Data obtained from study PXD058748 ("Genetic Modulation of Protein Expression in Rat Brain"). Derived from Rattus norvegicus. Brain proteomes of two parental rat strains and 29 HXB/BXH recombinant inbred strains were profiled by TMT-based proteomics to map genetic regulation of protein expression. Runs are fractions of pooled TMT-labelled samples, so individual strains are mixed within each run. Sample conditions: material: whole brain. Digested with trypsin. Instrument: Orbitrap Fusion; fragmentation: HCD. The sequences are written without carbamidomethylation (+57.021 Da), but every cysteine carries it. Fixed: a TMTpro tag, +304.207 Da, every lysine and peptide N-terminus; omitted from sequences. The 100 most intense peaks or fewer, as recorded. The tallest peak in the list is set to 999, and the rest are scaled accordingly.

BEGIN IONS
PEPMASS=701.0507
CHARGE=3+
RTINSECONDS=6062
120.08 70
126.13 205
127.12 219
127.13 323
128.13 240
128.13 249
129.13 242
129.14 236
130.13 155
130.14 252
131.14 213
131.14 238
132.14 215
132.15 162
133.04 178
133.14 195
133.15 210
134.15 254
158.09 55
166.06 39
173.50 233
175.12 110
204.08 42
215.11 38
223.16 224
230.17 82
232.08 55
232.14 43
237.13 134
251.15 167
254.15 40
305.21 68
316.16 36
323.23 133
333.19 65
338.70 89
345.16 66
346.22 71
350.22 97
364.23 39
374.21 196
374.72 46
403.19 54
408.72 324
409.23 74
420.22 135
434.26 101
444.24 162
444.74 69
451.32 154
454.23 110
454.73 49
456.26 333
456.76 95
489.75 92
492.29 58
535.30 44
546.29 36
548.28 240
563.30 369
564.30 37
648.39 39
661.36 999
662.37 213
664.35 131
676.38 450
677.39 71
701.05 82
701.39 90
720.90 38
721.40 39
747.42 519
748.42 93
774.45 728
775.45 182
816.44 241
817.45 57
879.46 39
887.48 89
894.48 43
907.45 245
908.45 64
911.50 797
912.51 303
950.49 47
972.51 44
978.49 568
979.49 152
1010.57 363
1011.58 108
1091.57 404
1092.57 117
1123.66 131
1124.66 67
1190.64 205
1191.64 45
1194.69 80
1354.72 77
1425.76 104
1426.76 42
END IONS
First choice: EELACALVHILQSTGR - 99%
Chemical formula: C84[13C]7H154N24[15N]2O28S | Calculated mass: 2100.1322 Da | Intensity explained: 85% | Bonds covered: 15 of 15 | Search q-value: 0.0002 | Neutral mass: 2100.130 Da
Fragment assignments: reporter ion at 126.13, reporter ion at 127.12, reporter ion at 127.13, reporter ion at 128.13, reporter ion at 128.13, reporter ion at 129.13, reporter ion at 129.14, reporter ion at 130.13, reporter ion at 130.14, reporter ion at 131.14, reporter ion at 131.14, reporter ion at 132.14, reporter ion at 132.15, immonium C(cam) at 133.04, reporter ion at 133.14, reporter ion at 133.15, reporter ion at 134.15, y1-NH3 at 158.09, y1 at 175.12, int(AC-CO) at 204.08, y2-NH3 at 215.11, int(HI-CO) at 223.16, int(AC) at 232.08, y2 at 232.14, int(VH) at 237.13, int(HI) at 251.15, intact tag at 305.21, y3-NH3 at 316.16, y3 at 333.19, int(LAC) at 345.16, int(LVH) at 350.22, int(HIL) at 364.23, y4-NH3 at 403.19, y4 at 420.22, b1 at 434.26, y8 2+ at 456.26, y8 2+ isotope at 456.76, int(HILQ) at 492.29, a2 at 535.30, y5 at 548.28, b2 at 563.30, b2 isotope at 564.30, a3 at 648.39, y6 at 661.36, y6 isotope at 662.37, b9 2+ at 664.35, b3 at 676.38, b3 isotope at 677.39, parent 3+ at 701.05, parent 3+ isotope at 701.39, b10 2+ at 720.90, b10 2+ isotope at 721.40, b4 at 747.42, b4 isotope at 748.42, y7 at 774.45, y7 isotope at 775.45, a5 at 879.46, y8-NH3 at 894.48, b5 at 907.45, b5 isotope at 908.45, y8 at 911.50, y8 isotope at 912.51, a6 at 950.49, b6 at 978.49, b6 isotope at 979.49, y9 at 1010.57, y9 isotope at 1011.58, b7 at 1091.57, b7 isotope at 1092.57, y10 at 1123.66, y10 isotope at 1124.66, b8 at 1190.64, b8 isotope at 1191.64, y11 at 1194.69, y12 at 1354.72, y13 at 1425.76, y13 isotope at 1426.76